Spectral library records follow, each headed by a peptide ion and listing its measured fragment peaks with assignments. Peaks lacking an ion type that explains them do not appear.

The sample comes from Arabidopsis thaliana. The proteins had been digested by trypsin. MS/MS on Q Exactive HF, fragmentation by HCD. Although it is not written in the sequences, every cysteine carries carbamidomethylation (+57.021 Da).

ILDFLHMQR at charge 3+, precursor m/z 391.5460
120.080 636 imm(F)
175.118 291 y1
199.179 223 a2
201.122 109 internal-LD-CO
229.117 204 internal-LD
235.107 511 internal-DF-CO
251.148 132 internal-LH
260.106 57 internal-MQ
263.101 181 internal-DF
269.103 122 internal-HM
286.141 449 y4^2
303.176 151 y2
334.166 999 y5-NH3^2
342.682 95 y5^2
376.185 72 internal-LDF
398.216 56 internal-FLH
416.216 57 y6^2
417.189 73 y3-NH3
434.215 587 y3
473.729 62 y7^2
513.245 49 internal-DFLH
554.247 108 y4-NH3
571.274 872 y4
684.357 329 y5
831.421 139 y6
946.452 108 y7
Match confidence: confident